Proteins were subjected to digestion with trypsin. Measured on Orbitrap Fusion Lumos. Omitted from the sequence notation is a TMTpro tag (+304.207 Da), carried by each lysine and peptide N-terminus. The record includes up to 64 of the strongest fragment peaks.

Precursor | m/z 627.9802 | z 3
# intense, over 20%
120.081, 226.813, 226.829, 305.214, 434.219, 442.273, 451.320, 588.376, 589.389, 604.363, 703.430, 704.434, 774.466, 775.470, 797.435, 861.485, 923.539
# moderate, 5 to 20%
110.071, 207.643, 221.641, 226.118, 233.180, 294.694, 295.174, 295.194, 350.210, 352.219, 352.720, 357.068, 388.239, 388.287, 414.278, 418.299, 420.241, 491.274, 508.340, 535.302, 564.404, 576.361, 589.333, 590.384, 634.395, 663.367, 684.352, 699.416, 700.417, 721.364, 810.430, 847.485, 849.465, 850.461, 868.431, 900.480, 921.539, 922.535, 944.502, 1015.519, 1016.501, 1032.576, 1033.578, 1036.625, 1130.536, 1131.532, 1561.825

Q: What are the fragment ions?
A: [(120.081, "immonium F"), (442.273, "b1"), (434.219, "b4(2+)"), (305.214, "tag ion"), (721.364, "y6"), (110.071, "immonium H"), (868.431, "y7"), (535.302, "y4"), (414.278, "a1"), (221.641, "b1(2+)"), (295.174, "b2(2+)"), (589.333, "b2"), (1130.536, "y9")]

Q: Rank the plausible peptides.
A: HFYDFFGENVFR [99%]
Looks chimeric with: DALVAFLEQHK (3+), giving y1 451.320, y2 588.376, b3 604.363, b4 703.430, b5 774.466, b6 921.539